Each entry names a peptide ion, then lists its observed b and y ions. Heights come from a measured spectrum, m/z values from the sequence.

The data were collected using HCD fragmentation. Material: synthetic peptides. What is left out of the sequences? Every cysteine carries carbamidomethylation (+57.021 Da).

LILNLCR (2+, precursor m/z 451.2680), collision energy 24
175.119	20	y(1)
227.175	290	b(2)
335.150	30	y(2)
338.184	50	y(5)^2
340.259	20	b(3)
394.726	20	y(6)^2
448.234	60	y(3)
562.277	240	y(4)
675.361	999	y(5)
788.445	70	y(6)

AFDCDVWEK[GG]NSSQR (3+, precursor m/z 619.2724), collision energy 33
175.119	240	y(1)
219.113	340	b(2)
303.178	100	y(2)
334.140	120	b(3)
390.210	270	y(3)
417.215	120	y(6)^2
477.242	539	y(4)
481.736	40	y(7)^2
574.776	250	y(8)^2
591.284	989	y(5)
624.310	60	y(9)^2
819.352	140	y(12)^2
833.422	709	y(6)
962.465	899	y(7)
1148.544	999	y(8)
1247.613	150	y(9)
1362.640	110	y(10)

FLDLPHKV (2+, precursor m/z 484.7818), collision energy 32
118.086	120	y(1)
246.181	380	y(2)
261.160	240	b(2)
354.706	20	y(6)^2
376.187	360	b(3)
383.240	300	y(3)
411.248	100	y(7)^2
480.293	999	y(4)
586.324	30	b(5)
593.377	280	y(5)
708.404	989	y(6)
821.488	310	y(7)

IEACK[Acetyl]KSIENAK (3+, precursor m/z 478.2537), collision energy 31
147.113	140	y(1)
218.150	100	y(2)
243.134	210	b(2)
332.193	120	y(3)
461.235	110	y(4)
480.280	110	y(8)^2
551.284	30	b(9)^2
560.295	310	y(9)^2
574.320	60	y(5)
595.814	999	y(10)^2
644.307	20	b(5)
660.335	739	y(11)^2
661.352	370	y(6)
789.446	200	y(7)
859.434	40	b(7)
959.552	120	y(8)
1119.583	30	y(9)

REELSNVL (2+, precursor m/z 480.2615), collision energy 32
132.102	140	y(1)
231.170	30	y(2)
414.714	20	b(7)^2
415.194	130	b(3)
528.278	150	b(4)
615.310	100	b(5)
729.353	999	b(6)
828.421	130	b(7)

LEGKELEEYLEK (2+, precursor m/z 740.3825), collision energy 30
147.113	999	y(1)
243.134	280	b(2)
276.155	779	y(2)
300.155	70	b(3)
389.239	500	y(3)
428.250	60	b(4)
464.735	120	b(8)^2
546.266	80	b(9)^2
552.303	659	y(4)
557.293	260	b(5)
602.808	80	b(10)^2
670.377	230	b(6)
681.345	500	y(5)
799.420	280	b(7)
810.388	490	y(6)
923.472	549	y(7)
928.462	959	b(8)
1052.515	250	y(8)
1091.526	949	b(9)
1204.610	639	b(10)
1333.652	400	b(11)

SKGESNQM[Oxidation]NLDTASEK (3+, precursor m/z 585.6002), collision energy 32
147.113	110	y(1)
216.134	230	b(2)
273.156	20	b(3)
276.155	80	y(2)
302.140	70	b(6)^2
363.187	240	y(3)
366.170	120	b(7)^2
402.198	150	b(4)
434.225	160	y(4)
439.687	120	b(8)^2
489.230	60	b(5)
496.709	50	b(9)^2
512.734	40	y(9)^2
535.272	450	y(5)
553.251	100	b(10)^2
576.764	40	y(10)^2
603.273	130	b(6)
610.764	20	b(11)^2
650.299	999	y(6)
731.332	240	b(7)
763.383	300	y(7)
877.426	450	y(8)
992.410	110	b(9)
1024.462	110	y(9)

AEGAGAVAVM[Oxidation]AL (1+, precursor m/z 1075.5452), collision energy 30
201.087	80	b(2)
258.108	160	b(3)
329.146	220	b(4)
350.174	539	y(3)
386.167	240	b(5)
449.243	260	y(4)
457.204	679	b(6)
520.280	120	y(5)
556.273	999	b(7)
627.310	929	b(8)
726.378	500	b(9)
873.413	140	b(10)

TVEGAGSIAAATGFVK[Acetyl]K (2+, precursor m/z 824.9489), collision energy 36
147.113	110	y(1)
201.123	589	b(2)
317.218	999	y(2)
330.166	110	b(3)
387.187	80	b(4)
416.287	420	y(3)
458.225	90	b(5)
563.355	180	y(4)
620.377	410	y(5)
721.424	450	y(6)
792.461	380	y(7)
863.499	549	y(8)
934.536	789	y(9)
1047.620	220	y(10)
1134.652	130	y(11)
1191.673	340	y(12)
1262.710	50	y(13)
1319.732	110	y(14)
1448.774	110	y(15)

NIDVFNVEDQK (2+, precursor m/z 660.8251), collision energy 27
147.113	110	y(1)
228.134	440	b(2)
275.171	80	y(2)
343.161	370	b(3)
390.198	70	y(3)
442.230	90	b(4)
589.298	30	b(5)
618.309	90	y(5)
732.352	270	y(6)
879.421	529	y(7)
978.489	200	y(8)
1093.516	999	y(9)
1174.537	30	b(10)